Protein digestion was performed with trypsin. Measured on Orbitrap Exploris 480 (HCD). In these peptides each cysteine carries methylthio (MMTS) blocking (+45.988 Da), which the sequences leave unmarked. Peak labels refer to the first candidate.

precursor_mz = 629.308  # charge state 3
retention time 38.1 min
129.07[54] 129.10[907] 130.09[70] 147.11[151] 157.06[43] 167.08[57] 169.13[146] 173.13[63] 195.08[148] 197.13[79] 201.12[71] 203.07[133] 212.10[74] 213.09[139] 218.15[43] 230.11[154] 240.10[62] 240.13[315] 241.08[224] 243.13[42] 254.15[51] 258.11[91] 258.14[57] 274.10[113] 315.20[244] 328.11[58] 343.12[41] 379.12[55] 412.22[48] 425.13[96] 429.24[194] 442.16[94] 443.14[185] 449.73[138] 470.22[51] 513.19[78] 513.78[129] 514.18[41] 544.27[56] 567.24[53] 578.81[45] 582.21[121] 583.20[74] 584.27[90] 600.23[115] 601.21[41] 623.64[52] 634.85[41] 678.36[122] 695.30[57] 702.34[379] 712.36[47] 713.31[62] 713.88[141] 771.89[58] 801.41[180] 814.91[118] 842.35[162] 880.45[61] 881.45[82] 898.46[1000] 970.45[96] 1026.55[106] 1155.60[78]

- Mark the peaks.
    147.11 y1 +K
  218.15 y2 +A
  315.20 y3 +P
  429.24 y4 +N
  544.27 y5 +D
  702.34 y7 +GT
  801.41 y8 +V
  898.46 y9 +P
  449.73 y9^2
  1026.55 y10 +K
  513.78 y10^2
  1155.60 y11 +E
  634.85 y12^2 +L
  678.36 y13^2 +S
  713.88 y14^2 +A
  814.91 y16^2 +SD
  258.11 b2 +QE
  129.10 y1-18
  130.09 y1-17
  201.12 y2-17
  412.22 y4-17
  880.45 y9-18
  240.10 b2-18
  241.08 b2-17
  328.11 b3-17
  442.16 b4-18
  443.14 b4-17
  513.19 b5-18
  514.18 b5-17
  600.23 b6-18
  601.21 b6-17
  713.31 b7-18
  842.35 b8-18
  970.45 b9-18
  230.11 a2
  169.13 int(PV-28)
  197.13 int(PV)
  203.07 int(SD)
  212.10 int(NP)
  240.13 int(EK-18)
  243.13 int(LE)
  254.15 int(PVG)
  258.14 int(EK)
  274.10 int(SDA)
  470.22 int(PVGTD)
  584.27 int(PVGTDN)

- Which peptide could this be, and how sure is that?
  QESDASLEKPVGTDNPAK
Confidence in the match: confident
Other contenders: none found